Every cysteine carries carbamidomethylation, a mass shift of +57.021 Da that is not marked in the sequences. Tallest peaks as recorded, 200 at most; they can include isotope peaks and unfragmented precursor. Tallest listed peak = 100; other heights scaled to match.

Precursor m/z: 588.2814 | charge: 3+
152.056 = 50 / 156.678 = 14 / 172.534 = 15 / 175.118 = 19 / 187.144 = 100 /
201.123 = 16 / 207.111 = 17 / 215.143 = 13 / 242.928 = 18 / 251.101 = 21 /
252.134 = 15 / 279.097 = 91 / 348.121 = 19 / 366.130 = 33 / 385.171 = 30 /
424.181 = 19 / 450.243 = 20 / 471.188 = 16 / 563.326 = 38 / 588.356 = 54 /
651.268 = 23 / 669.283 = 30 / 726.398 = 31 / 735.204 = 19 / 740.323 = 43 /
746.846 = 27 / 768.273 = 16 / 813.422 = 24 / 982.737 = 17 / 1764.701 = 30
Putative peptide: FSELDTEQSYIFQR
Assignment confidence: 0.90
Alternatives: n/a
Monoisotopic mass: 1761.8210 Da
Precursor error: +0.8 ppm
Share of listed intensity explained: 17%
Cleavages seen: 5 of 13
Protein match: NadR/Ttd14 AAA domain-containing protein (unc-132, O01619)
Taxon: Caenorhabditis elegans
Measured neutral mass: 1761.822 Da
Order not fixed by the main ion series: F1-Q8, F12-Q13
Assignments:
175.12: y1+
207.11: a2+
450.24: y3+
563.33: y4+
726.40: y5+
813.42: y6+

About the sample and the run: Material from Caenorhabditis elegans was analysed. Sample conditions: material: whole worm lysate, RNA bait pulldown; time: gravid adult; medium: NGM plates with E. coli HB101. The protease used was trypsin. Instrument of acquisition: Q Exactive. Note that fragments of known charge are reported as if singly charged.